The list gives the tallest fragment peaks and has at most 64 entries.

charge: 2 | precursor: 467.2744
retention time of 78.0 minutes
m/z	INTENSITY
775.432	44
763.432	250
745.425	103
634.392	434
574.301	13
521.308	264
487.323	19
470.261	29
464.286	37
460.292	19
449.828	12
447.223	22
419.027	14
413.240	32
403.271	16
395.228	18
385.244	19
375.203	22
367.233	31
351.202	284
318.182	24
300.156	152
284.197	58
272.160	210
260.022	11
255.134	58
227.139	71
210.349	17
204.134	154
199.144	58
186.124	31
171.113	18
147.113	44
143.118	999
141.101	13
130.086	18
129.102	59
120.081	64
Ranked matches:
* [Carbamidomethyl]-IEIGLFGK [80%]
Precursor neutral mass: 932.534 Da
Assignments: immonium F at 120.081, y1-H2O at 129.102, y1-NH3 at 130.086, a1 at 143.118, y1 at 147.113, b1 at 171.113, y2-H2O at 186.124, y2 at 204.134, a2 at 272.160, int. IGL at 284.197, b2 at 300.156, int. GLF at 318.182, y3 at 351.202, int. GLFG at 375.203, a3 at 385.244, b3-H2O at 395.228, b3 at 413.240, y4 at 464.286, b4 at 470.261, y5 at 521.308, y6 at 634.392, y7-H2O at 745.425, y7 at 763.432

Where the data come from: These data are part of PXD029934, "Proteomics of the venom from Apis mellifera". Source organism: Apis mellifera. Sample details: material: crude venom. The proteins had been digested by trypsin. Acquisition instrument: Q Exactive HF-X.